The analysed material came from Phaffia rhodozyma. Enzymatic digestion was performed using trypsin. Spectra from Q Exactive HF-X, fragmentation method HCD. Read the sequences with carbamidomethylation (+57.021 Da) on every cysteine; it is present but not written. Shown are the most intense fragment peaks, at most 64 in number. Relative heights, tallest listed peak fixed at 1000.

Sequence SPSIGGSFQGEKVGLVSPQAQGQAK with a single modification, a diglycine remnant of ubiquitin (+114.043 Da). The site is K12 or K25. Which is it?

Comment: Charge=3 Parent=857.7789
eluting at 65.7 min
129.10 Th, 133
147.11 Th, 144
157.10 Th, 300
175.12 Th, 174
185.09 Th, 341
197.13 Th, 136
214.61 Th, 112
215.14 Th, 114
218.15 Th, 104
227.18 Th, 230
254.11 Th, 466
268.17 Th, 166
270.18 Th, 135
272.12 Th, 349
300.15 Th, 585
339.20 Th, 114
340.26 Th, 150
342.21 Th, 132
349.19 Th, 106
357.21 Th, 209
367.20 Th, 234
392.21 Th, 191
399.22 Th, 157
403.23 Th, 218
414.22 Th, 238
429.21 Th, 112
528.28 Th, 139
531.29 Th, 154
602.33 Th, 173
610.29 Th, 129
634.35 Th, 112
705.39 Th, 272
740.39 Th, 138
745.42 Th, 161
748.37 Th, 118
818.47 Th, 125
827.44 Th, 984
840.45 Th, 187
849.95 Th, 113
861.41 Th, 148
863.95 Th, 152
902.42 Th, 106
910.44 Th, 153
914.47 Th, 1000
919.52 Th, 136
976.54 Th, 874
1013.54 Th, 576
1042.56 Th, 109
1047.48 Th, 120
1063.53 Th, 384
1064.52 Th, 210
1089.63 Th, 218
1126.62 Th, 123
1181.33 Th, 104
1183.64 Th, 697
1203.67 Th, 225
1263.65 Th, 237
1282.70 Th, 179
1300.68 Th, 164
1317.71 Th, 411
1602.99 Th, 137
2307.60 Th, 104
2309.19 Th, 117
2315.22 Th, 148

Assigned site K12: SPSIGGSFQGEK[+114.0429]VGLVSPQAQGQAK. On the basis of y9 at 914.47, y10 at 1013.54 and y12 at 1183.64, the site that fits is K12, not K25.

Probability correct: 99%
Annotated peaks: {"y9": 914.47, "y8": 827.44, "y12": 1183.64, "y10": 1013.54, "b3-H2O": 254.11, "b3": 272.12, "b2": 185.09, "a2": 157.10, "y8^2": 414.22, "b4-H2O": 367.20, "y4": 403.23, "internal-GLVS": 357.21, "y13": 1282.70, "y6": 602.33, "y5": 531.29, "b17-H2O^2": 863.95, "b9": 861.41, "y1": 147.11, "internal-GEK[+114.0429]V": 528.28, "internal-VGL": 270.18, "y1-H2O": 129.10, "internal-K[+114.0429]V": 342.21, "y11": 1126.62, "b11": 1047.48, "internal-GEK[+114.0429]": 429.21, "y2": 218.15}